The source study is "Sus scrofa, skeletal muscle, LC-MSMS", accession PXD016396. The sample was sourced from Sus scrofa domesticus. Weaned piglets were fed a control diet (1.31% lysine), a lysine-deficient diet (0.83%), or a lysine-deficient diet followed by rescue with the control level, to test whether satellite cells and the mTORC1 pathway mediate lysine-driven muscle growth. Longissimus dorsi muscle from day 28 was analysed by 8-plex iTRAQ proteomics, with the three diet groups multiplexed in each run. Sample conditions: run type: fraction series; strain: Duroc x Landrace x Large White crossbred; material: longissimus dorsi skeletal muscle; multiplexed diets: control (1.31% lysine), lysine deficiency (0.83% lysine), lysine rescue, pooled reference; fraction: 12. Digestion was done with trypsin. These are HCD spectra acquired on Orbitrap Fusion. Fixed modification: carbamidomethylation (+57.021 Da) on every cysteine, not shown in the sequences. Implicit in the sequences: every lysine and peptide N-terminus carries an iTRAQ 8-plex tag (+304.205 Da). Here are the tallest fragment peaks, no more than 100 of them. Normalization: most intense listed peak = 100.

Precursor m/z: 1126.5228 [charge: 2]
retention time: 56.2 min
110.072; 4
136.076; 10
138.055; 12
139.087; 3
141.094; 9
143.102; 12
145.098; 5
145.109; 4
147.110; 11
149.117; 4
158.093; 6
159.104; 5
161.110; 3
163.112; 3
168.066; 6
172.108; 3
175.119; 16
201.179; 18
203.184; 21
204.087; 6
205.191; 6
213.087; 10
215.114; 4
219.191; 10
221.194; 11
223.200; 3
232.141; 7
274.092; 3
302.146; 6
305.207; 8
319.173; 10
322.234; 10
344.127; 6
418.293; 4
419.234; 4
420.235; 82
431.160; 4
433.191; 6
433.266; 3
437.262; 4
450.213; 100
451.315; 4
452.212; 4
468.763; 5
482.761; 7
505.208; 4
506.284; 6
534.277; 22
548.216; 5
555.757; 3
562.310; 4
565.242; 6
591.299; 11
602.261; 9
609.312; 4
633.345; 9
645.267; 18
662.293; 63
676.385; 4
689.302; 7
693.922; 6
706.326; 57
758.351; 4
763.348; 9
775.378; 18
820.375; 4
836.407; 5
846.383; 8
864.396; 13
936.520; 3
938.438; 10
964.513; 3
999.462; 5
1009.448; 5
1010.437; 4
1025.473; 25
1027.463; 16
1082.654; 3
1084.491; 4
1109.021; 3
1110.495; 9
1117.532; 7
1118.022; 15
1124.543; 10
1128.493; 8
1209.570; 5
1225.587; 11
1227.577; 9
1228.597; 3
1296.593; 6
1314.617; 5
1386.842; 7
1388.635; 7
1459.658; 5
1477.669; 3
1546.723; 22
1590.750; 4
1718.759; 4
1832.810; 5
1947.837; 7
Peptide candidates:
1. DNGDGTYTVSYLPDMSGR - near certain, 99%
Chemical formula: C88[13C]7H146N25[15N]O35S
Calculated monoisotopic mass: 2251.0370 Da
Share of listed intensity explained: 71%
Cleavages seen: 17 of 17
Ions assigned:
* 450.213 = y4
* 420.235 = b1
* 662.293 = y6
* 706.326 = b4
* 1025.473 = y9
* 534.277 = b2
* 1546.723 = y14
* 775.378 = y7
* 645.267 = y6-NH3
* 175.119 = y1
* 1027.463 = b7
* 1118.022 = p-NH3++
* 864.396 = b6
* 591.299 = b3
* 1225.587 = y11
* 213.087 = internal PD
* 938.438 = y8
* 1124.543 = y10
* 136.076 = imm(Y)
* 319.173 = y3
* 763.348 = b5
* 1110.495 = b8-H2O
* 1227.577 = b9
* 846.383 = b6-H2O
* 1128.493 = b8
* 1117.532 = p-H2O++
* 689.302 = b4-NH3
* 1388.635 = y12
* 232.141 = y2
* 158.093 = y1-NH3
* 344.127 = internal PDM
* 1296.593 = b10-H2O
* 302.146 = y3-NH3
* 433.191 = y4-NH3
* 565.242 = y5
* 506.284 = a2
* 1832.810 = y17
* 1314.617 = b10
* 1009.448 = b7-H2O
* 999.462 = a7
* 836.407 = a6
* 1459.658 = b11-H2O
* 1209.570 = b9-H2O
* 548.216 = y5-NH3
* 1010.437 = b7-NH3
* 1718.759 = y16
* 431.160 = internal PDMS
* 215.114 = y2-NH3
* 758.351 = y7-NH3
* 1590.750 = b12
* 1477.669 = b11